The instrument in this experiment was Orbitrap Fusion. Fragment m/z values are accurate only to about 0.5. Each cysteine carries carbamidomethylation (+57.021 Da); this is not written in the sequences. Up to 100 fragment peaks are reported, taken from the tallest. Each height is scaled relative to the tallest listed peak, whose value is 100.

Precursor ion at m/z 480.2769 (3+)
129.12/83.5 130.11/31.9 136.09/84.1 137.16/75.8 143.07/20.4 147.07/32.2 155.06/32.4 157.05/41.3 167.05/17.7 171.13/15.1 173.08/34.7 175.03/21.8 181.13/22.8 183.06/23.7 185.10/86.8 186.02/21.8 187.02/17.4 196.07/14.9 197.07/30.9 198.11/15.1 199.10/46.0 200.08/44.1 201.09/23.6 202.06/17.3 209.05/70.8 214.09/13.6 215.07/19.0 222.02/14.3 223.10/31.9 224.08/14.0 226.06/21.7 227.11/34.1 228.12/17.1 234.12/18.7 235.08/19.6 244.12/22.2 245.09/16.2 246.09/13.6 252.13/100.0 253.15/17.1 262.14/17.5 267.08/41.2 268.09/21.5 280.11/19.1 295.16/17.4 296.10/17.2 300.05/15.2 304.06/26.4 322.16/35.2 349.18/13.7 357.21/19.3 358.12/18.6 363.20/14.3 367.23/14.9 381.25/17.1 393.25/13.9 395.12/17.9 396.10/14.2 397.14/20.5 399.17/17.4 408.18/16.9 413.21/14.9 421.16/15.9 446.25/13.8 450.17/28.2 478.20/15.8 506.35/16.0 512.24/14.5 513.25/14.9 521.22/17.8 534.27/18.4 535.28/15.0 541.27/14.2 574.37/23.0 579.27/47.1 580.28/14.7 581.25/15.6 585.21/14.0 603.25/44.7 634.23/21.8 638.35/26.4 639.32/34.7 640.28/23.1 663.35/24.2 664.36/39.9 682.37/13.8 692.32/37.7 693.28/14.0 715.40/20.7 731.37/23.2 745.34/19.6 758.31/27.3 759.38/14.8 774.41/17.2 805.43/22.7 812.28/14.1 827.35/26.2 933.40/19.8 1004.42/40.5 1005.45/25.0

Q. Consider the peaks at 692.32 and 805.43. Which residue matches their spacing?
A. The gap equals 113.11 and corresponds to leucine or isoleucine (L/I), which has a residue mass of 113.08.

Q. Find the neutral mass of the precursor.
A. 1437.809 Da = 3 × (m/z − 1.00728).

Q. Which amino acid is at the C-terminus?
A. Arginine, i.e. R.

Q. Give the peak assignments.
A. y1 = 185.10 | y4 = 579.27 | a2 = 199.10 | y8 = 1004.42 | y5 = 692.32 | y2 = 322.16 | b2 = 227.11 | y3 = 450.17 | y8 isotope = 1005.45 | y11 2+ = 663.35 | y6 = 805.43 | b6 = 634.23 | y7 = 933.40 | b3-H2O = 280.11 | y1-H2O = 167.05 | b5 = 506.35 | y4 isotope = 580.28 | y5 isotope = 693.28

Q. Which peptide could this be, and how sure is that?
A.
1. IIAHAQLLEQHR[+10.0083] [secure, 99%]

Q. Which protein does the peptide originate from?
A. Multifunctional protein CAD (CAD, P27708), residues 843 to 854.

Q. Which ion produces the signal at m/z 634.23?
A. The annotation at m/z 634.23 is b6, which stands for the first 6 residues (IIAHAQ), charge 1+.